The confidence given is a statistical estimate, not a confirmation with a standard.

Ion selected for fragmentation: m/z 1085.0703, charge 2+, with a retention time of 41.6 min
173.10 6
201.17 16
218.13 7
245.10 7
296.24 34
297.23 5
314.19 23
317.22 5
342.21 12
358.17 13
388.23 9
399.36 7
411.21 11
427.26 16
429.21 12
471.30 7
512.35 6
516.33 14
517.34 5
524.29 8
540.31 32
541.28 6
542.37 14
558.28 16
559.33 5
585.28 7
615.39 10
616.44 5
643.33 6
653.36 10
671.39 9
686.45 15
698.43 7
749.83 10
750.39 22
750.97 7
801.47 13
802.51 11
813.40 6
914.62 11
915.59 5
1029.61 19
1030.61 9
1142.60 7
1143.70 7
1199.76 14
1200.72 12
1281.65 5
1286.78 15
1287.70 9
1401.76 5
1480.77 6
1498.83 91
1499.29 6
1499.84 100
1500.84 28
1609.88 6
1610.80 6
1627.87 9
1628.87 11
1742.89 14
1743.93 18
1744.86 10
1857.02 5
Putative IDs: {"ISILDEPDSGLDIDAVQAVAK": "firm"}
Modified residues: none | Precursor mass error: +2.2 ppm | Intensity explained: 59% | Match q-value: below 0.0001 | From protein: FeS assembly ATPase SufC (Nmar_0516, A9A1Z9) | Stretches of unproven order: I1-S2, A20-K21
Annotated peaks: 173.10 a2 | 201.17 b2 | 218.13 y2 | 296.24 b3-H2O | 314.19 b3 | 317.22 y3 | 388.23 y4 | 399.36 a4 | 427.26 b4 | 516.33 y5 | 517.34 y5 iso1 | 524.29 b5-H2O | 542.37 b5 | 615.39 y6 | 616.44 y6 iso1 | 643.33 a6 | 653.36 b6-H2O | 671.39 b6 | 686.45 y7 | 749.83 y15 2+ | 801.47 y8 | 914.62 y9 | 915.59 y9 iso1 | 1029.61 y10 | 1030.61 y10 iso1 | 1142.60 y11 | 1199.76 y12 | 1200.72 y12 iso1 | 1286.78 y13 | 1287.70 y13 iso1 | 1401.76 y14 | 1480.77 y15-H2O | 1498.83 y15 | 1609.88 y16-H2O | 1610.80 y16-NH3 | 1627.87 y16 | 1628.87 y16 iso1 | 1742.89 y17 | 1743.93 y17 iso1

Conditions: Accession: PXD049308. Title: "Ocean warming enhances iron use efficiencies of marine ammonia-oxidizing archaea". This sample is of Nitrosopumilus maritimus SCM1 origin. Recorded for this sample: strain: SCM1; material: whole cells; medium: trace metal clean medium with 1 mM ammonia. The protease here was trypsin. Data were collected on Orbitrap Fusion. Low-resolution MS/MS; allow 0.5 m/z on fragment masses.